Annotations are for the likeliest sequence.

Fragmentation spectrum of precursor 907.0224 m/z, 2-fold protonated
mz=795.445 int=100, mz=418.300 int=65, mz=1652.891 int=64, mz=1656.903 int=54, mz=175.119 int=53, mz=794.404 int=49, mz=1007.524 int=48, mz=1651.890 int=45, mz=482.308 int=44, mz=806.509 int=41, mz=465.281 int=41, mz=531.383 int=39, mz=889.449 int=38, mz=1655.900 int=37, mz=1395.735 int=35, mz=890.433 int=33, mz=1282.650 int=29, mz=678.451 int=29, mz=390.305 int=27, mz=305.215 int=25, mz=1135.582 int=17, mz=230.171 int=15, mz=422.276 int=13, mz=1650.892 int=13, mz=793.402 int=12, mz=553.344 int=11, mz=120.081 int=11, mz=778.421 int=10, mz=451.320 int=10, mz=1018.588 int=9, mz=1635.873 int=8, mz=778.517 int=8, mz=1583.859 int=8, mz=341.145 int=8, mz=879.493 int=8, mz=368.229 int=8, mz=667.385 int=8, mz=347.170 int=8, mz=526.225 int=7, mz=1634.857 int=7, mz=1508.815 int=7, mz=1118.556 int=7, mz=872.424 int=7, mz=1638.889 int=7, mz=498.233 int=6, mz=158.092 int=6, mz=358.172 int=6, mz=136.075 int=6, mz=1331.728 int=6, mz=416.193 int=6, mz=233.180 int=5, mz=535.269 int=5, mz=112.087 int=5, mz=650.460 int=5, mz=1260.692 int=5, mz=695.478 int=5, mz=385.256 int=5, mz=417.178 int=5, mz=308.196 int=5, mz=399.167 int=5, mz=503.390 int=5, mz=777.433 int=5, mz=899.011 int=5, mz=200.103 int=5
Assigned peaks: 175.119 = y1+ +R, 385.256 = y3+ +PI, 482.308 = y4+ +P, 553.344 = y5+ +A, 667.385 = y6+ +N, 795.445 = y7+ +Q, 1007.524 = y9+ +PD, 1135.582 = y10+ +Q, 1282.650 = y11+ +F, 1395.735 = y12+ +L, 418.300 = b1+ +[TMTpro]-L, 531.383 = b2+ +L, 678.451 = b3+ +F, 806.509 = b4+ +Q, 1018.588 = b6+ +PD, 1260.692 = b8+ +QN, 1331.728 = b9+ +A, 158.092 = y1-NH3+, 368.229 = y3-NH3+, 465.281 = y4-NH3+, 778.421 = y7-NH3+, 1118.556 = y10-NH3+, 1508.815 = b11-NH3+, 390.305 = a1+, 503.390 = a2+, 650.460 = a3+, 778.517 = a4+, 308.196 = int. PPI, 341.145 = int. QPD, 526.225 = int. PDQNA, 112.087 = imm R-NH3, 120.081 = imm F, 305.215 = whole tag
Candidate: [TMTpro]-LLFQPDQNAPPIR 99%
Modifications: a TMTpro tag on the N-terminus
Chemical formula: C77[13C]7H134N20[15N]2O22
Matched intensity: 59%
Precursor neutral mass: 1812.030 Da
Residues whose order the peaks leave open: P5-D6, P11-I12

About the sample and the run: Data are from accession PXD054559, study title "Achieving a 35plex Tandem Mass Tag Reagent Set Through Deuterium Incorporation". Biological source: Homo sapiens. Sample conditions: material: cells. The digest was prepared with trypsin. Spectra were acquired by HCD fragmentation.